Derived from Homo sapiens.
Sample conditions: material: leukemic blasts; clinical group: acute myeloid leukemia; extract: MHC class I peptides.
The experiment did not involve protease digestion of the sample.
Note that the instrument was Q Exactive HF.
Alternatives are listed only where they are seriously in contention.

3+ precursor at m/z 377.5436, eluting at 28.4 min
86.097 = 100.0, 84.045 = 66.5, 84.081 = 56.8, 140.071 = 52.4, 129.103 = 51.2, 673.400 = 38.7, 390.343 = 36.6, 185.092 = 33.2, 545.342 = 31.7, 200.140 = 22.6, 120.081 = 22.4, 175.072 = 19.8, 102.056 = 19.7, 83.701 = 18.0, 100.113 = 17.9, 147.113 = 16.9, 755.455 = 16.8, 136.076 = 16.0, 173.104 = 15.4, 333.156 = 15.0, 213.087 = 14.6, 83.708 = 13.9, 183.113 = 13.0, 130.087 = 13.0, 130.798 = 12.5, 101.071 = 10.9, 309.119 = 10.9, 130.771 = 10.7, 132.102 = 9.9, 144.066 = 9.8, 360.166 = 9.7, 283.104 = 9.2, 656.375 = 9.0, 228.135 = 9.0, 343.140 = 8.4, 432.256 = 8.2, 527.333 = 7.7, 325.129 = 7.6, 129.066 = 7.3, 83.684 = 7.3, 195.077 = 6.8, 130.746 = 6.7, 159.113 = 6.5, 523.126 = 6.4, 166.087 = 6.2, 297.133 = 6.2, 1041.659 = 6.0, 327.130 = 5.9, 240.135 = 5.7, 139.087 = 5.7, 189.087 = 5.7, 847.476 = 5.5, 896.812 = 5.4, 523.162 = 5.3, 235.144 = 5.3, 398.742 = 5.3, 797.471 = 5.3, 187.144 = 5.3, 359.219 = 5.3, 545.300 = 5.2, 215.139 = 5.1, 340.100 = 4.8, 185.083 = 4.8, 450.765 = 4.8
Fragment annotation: y1 at 147.113, y3 at 432.256, y4 at 545.342, y5 at 673.400, y7++ at 450.765, y1-H2O at 129.103, y1-NH3 at 130.087, y4-H2O at 527.333, y5-NH3 at 656.375, b2-H2O at 213.087, b3-H2O at 327.130, a1 at 102.056, imm E-H2O at 84.045, imm K-NH3 at 84.081, imm L/I at 86.097, imm Q at 101.071
Ranking: {"ETNLQLREK": "confident, 99%"}
Modified residues: none
Chemical formula: C47H83N15O17
Monoisotopic mass: 1129.6091 Da
Share of listed intensity explained: 45%
Bonds covered: 5 of 8
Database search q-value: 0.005
Protein match: Progesterone-induced-blocking factor 1 (PIBF1, Q8WXW3)
Location: 140-148
Measured neutral mass: 1129.609 Da